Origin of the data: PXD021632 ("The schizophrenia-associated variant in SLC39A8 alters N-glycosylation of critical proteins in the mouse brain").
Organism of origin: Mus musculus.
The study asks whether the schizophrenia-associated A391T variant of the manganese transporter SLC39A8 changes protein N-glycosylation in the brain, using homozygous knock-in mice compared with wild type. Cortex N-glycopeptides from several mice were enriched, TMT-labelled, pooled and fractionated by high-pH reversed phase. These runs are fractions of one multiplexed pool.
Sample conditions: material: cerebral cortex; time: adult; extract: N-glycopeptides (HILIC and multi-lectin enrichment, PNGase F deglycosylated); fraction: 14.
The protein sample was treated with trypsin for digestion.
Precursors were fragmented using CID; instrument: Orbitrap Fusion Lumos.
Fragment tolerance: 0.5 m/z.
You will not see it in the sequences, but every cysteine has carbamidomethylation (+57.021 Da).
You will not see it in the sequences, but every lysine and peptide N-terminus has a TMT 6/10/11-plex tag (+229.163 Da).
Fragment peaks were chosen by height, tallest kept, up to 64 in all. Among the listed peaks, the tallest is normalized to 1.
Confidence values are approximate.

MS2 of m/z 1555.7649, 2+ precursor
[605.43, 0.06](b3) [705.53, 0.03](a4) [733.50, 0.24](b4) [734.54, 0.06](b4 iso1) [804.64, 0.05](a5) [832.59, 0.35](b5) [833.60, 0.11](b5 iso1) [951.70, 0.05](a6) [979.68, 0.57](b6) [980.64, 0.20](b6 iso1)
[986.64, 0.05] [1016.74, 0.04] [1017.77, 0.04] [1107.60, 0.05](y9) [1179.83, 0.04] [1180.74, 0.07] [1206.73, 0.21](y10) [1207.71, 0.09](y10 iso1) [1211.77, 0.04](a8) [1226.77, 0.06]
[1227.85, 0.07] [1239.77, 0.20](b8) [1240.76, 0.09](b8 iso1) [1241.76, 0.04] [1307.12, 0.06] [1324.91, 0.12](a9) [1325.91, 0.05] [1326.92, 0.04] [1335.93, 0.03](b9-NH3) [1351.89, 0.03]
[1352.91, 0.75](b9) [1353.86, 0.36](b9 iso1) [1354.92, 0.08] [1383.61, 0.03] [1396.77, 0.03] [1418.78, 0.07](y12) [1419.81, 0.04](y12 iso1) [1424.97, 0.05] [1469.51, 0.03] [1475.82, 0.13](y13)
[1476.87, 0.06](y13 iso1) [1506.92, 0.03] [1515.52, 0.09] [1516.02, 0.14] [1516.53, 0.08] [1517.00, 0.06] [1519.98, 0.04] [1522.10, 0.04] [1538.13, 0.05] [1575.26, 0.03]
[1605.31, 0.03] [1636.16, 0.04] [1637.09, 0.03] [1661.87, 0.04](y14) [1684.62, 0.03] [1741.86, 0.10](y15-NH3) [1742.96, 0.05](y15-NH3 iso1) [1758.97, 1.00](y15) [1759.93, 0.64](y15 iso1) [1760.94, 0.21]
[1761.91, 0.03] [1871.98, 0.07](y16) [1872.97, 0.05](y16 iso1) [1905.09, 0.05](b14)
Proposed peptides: {"DLFQVFPYIPWGPDVNNTVCTNER": "99%"}
Modifications: only the fixed ones | Precursor mass error: -0.6 ppm | Share of listed intensity explained: 77% | Cleavages seen: 11 of 23 | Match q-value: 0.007 | Source protein: Mitochondrial Rho GTPase 1 (Rhot1, Q8BG51) | Precursor neutral mass: 3109.515 Da